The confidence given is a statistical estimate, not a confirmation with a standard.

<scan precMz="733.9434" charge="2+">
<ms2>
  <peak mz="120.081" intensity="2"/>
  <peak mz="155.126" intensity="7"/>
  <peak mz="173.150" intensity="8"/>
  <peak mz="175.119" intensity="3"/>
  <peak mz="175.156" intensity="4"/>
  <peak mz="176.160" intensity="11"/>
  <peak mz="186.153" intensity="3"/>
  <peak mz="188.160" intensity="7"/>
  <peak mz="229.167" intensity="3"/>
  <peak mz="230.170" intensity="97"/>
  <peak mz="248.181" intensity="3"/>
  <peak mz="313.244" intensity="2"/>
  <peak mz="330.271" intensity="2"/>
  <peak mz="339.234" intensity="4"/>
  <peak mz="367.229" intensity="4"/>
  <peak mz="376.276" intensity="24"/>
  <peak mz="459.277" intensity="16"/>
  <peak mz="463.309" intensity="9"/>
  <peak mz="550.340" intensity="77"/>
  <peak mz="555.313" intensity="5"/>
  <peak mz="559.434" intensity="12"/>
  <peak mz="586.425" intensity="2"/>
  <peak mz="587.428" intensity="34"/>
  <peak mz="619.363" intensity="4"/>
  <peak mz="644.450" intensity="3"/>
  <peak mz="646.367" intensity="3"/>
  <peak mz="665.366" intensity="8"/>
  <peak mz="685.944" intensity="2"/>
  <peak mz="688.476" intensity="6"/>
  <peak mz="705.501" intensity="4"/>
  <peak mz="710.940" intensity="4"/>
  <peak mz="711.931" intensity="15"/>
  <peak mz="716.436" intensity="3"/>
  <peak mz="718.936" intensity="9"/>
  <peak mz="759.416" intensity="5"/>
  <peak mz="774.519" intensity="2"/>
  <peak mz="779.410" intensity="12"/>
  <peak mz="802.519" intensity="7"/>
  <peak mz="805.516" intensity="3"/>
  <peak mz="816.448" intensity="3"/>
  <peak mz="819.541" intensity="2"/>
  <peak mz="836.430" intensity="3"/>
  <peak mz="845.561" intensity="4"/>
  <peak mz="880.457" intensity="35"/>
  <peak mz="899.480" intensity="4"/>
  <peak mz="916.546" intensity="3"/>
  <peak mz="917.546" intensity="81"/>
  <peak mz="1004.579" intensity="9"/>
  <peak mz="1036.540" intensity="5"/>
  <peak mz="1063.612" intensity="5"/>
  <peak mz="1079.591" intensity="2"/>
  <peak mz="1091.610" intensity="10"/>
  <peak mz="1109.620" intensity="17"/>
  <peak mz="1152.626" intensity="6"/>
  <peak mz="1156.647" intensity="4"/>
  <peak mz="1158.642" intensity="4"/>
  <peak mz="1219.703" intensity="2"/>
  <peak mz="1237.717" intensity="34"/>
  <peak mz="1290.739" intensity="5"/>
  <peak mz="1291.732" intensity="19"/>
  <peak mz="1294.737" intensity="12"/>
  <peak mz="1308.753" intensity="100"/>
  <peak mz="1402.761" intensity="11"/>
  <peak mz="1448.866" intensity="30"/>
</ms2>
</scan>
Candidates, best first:
1) (tmt)-K(tmt)TNDSSK(tmt) | 99%
Modifications: a TMT 6/10/11-plex tag on the N-terminus, a TMT 6/10/11-plex tag on K1 and a TMT 6/10/11-plex tag on K7
Chemical formula: C54[13C]12H114N13[15N]3O20
Backbone bonds with an ion: 6 of 6
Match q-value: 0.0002
Protein match: Uncharacterized lipoprotein SAV2368 (SAV2368, Q99RQ9)
Neutral mass: 1465.872 Da
Residues the ladder does not order: none
Fragment annotation: 376.276 (y1), 463.309 (y2), 550.340 (y3), 665.366 (y4), 779.410 (y5), 880.457 (y6), 587.428 (b1), 688.476 (b2), 802.519 (b3), 917.546 (b4), 459.277 (b4^2), 1004.579 (b5), 1091.610 (b6), 559.434 (a1), 774.519 (a3), 1063.612 (a6), 230.170 (intact tag)

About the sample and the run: Species sampled: Staphylococcus aureus. Peptides were generated by digestion with trypsin. The spectra were recorded on Q Exactive.